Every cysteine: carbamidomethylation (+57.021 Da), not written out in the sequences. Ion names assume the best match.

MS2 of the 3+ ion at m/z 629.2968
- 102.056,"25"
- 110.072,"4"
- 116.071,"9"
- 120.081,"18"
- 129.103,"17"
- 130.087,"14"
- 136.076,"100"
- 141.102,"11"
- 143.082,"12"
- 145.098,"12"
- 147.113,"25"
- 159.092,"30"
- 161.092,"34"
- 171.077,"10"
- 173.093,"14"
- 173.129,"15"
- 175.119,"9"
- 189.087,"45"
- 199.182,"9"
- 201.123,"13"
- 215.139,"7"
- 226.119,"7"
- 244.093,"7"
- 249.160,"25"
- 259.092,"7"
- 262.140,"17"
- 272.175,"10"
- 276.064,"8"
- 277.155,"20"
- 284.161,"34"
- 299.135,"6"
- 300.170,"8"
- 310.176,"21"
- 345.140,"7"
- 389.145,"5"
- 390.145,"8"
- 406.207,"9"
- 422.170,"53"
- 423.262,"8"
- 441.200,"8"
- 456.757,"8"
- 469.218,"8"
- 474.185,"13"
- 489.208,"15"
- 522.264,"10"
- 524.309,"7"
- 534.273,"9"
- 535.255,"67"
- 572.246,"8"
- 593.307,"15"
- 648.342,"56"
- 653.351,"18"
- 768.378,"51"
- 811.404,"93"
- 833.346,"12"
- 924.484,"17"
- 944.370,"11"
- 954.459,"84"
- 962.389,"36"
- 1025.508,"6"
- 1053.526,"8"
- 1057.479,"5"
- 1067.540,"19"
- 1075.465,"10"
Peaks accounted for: 147.113 (y1 +K), 262.140 (y2 +D), 422.170 (y3 +C), 535.255 (y4 +L), 648.342 (y5 +L), 811.404 (y6 +Y), 406.207 (y6(2+)), 924.484 (y7 +I), 1053.526 (y8 +E), 173.093 (b2 +TA), 390.145 (b4 +GC), 489.208 (b5 +V), 833.346 (b9), 962.389 (b10 +E), 1075.465 (b11 +I), 129.103 (y1-H2O), 130.087 (y1-NH3), 572.246 (b6-H2O), 944.370 (b10-H2O), 1057.479 (b11-H2O), 145.098 (a2), 173.129 (int(VT-CO)), 201.123 (int(VT)), 244.093 (int(GGE)), 249.160 (int(IY-CO)), 259.092 (int(EE)), 276.064 (int(CD)), 277.155 (int(IY)), 345.140 (int(TGGE)), 102.056 (imm(E)), 136.076 (imm(Y))
Suggested sequence: TAGCVTGGEEIYLLCDK (99%)
Mods: only the fixed ones; Chemical formula: C79H128N20O29S2; Error: +4.7 ppm; Intensity explained: 57%; Measured neutral mass: 1884.869 Da

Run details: Species of origin: Homo sapiens. Proteomes of microdissected cells from formalin-fixed paraffin-embedded human colorectal normal mucosa, adenoma and cancer were compared. The design supports comparison of disease groups across patients, with several runs per patient sample. Recorded for this sample: material: colorectal tissue, microdissected cells (FFPE); clinical group: adenoma. Proteins were digested with trypsin. Fragmentation used: HCD.